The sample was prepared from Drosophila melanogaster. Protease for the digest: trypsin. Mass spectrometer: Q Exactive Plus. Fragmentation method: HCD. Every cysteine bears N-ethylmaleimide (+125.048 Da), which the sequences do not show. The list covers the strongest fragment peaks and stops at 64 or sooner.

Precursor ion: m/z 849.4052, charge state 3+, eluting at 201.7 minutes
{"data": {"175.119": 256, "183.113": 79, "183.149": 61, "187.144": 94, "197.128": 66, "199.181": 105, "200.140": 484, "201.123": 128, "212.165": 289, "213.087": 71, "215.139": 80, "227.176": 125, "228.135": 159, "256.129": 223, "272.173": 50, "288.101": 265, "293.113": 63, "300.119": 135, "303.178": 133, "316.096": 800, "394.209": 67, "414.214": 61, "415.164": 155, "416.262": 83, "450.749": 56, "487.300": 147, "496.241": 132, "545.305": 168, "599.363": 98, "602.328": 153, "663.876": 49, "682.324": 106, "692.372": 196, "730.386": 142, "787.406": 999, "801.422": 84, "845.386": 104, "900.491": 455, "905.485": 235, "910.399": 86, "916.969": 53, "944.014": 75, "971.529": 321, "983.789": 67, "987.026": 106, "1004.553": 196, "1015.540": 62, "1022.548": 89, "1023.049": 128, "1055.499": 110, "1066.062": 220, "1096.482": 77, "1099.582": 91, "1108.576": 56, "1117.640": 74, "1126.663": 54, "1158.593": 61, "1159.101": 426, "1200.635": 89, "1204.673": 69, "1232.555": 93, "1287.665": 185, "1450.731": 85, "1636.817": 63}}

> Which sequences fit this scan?
SCVPDSPVWYSTQALGQDALQR 0.99

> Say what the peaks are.
y7: 787.406
b2: 316.096
y8: 900.491
y9: 971.529
a2: 288.101
y1: 175.119
y12: 1287.665
b3: 415.164
y5: 602.328
y4: 487.300
y6: 730.386
int PDS: 300.119
y2: 303.178
int PDSPV: 496.241
int PDSPVW: 682.324
y10: 1099.582
y11: 1200.635
b8: 910.399
y13: 1450.731
y3: 416.262
b9: 1096.482
int PD: 213.087
y7 2+: 394.209
int VP: 197.128
y14: 1636.817
y8 2+: 450.749
y16 2+: 916.969

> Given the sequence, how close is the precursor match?
Taking 849.4042 as the calculated m/z, the error equals +1.2 ppm.

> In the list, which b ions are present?
b2, b3, b8 and b9.

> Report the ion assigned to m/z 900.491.
The peak at m/z 900.491 is the ion y8, which here means the last 8 residues (LGQDALQR), charge 1+.